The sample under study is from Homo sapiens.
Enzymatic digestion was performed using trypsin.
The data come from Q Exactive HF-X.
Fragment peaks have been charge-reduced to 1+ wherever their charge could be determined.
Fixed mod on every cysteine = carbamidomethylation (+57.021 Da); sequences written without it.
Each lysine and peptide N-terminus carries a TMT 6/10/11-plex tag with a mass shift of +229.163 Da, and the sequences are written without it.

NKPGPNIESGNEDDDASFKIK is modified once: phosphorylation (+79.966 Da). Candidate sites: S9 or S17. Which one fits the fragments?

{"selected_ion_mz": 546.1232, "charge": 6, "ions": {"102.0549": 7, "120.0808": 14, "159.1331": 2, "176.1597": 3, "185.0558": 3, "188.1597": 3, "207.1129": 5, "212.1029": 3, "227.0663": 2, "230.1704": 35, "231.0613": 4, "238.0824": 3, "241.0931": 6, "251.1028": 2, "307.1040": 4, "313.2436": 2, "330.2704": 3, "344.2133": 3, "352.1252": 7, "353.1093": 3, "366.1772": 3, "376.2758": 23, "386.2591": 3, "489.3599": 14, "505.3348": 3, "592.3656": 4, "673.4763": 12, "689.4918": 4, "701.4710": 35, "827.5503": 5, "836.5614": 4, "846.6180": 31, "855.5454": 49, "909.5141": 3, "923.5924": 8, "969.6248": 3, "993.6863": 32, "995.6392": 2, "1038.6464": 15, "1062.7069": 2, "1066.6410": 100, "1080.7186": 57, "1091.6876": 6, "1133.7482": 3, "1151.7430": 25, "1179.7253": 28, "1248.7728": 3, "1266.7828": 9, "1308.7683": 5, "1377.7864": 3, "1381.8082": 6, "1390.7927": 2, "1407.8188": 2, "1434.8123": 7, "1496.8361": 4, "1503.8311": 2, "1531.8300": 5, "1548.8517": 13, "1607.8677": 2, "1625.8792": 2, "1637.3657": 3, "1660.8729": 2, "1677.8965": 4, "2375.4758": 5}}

Placement on S9 fits y(5) at 1080.7186, y(7) at 1266.7828 and y(8) at 1381.8082; placement on S17 does not. site: S9 | peptide: NKPGPNIES(ph)GNEDDDASFKIK.

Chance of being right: 0.99
Peaks accounted for: 102.0549 imm. E, 120.0808 imm. F, 212.1029 PN internal, 230.1704 intact tag, 231.0613 DD internal, 344.2133 b(1), 366.1772 PGPN internal, 376.2758 y(1), 489.3599 y(2), 505.3348 FK internal, 592.3656 SFK internal, 673.4763 a(2), 701.4710 b(2), 827.5503 a(4), 846.6180 y(3), 855.5454 b(4), 993.6863 y(4), 1038.6464 a(6), 1062.7069 y(5)-H2O, 1066.6410 b(6), 1080.7186 y(5), 1133.7482 y(6)-H2O, 1179.7253 b(7), 1248.7728 y(7)-H2O, 1266.7828 y(7), 1308.7683 b(8), 1377.7864 b(9)-H3PO4, 1381.8082 y(8), 1434.8123 b(10)-H3PO4, 1496.8361 y(9), 1548.8517 b(11)-H3PO4, 1607.8677 y(10)-H2O, 1625.8792 y(10), 1677.8965 b(12)-H3PO4